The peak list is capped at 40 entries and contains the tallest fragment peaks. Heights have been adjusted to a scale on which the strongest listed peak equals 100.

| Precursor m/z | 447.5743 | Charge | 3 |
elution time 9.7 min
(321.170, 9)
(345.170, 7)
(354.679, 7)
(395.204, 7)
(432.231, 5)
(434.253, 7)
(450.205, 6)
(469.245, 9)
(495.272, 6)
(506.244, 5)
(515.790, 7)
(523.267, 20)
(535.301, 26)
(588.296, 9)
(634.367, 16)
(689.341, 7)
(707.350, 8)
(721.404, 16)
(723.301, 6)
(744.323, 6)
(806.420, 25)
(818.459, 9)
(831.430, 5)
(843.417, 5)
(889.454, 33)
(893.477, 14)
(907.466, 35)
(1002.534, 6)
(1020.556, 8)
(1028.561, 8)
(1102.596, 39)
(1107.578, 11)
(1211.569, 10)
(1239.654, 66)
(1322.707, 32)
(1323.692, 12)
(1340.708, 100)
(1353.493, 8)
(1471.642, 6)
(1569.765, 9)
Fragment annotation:
321.170 → y3+ +SSK
434.253 → y4+ +I
535.301 → y5+ +T
634.367 → y6+ +V
721.404 → y7+ +S
818.459 → y8+ +P
1102.596 → y10+ +RQ
1239.654 → y11+ +H
395.204 → b3+ +THR
523.267 → b4+ +Q
707.350 → b6+ +PS
806.420 → b7+ +V
907.466 → b8+ +T
1020.556 → b9+ +I
1107.578 → b10+ +S
506.244 → b4-NH3+
689.341 → b6-H2O+
345.170 → b6-H2O++
889.454 → b8-H2O+
1002.534 → b9-H2O+
495.272 → a4+
1340.708 → precursor+
469.245 → internal RQPS
Shortlist:
#1 THRQPSVTISSK (99%)
PTMs: none | Molecular formula: C56H97N19O19 | Calculated monoisotopic mass: 1339.7208 Da | Explained intensity: 75% | Bonds covered: 10 of 11 | From protein: Neurofilament medium polypeptide (Nefm, P12839) | Position in protein: 424-435 | Taxon: Rattus norvegicus | Measured neutral mass: 1339.701 Da | Residues whose order the peaks leave open: S11-K12

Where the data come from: The specimen is from Rattus norvegicus. Conditions of this sample: material: striatal slice releasate; extract: C18 microbead capture. Proteolytic digestion was not part of the sample preparation. Acquisition was done on timsTOF Pro 2.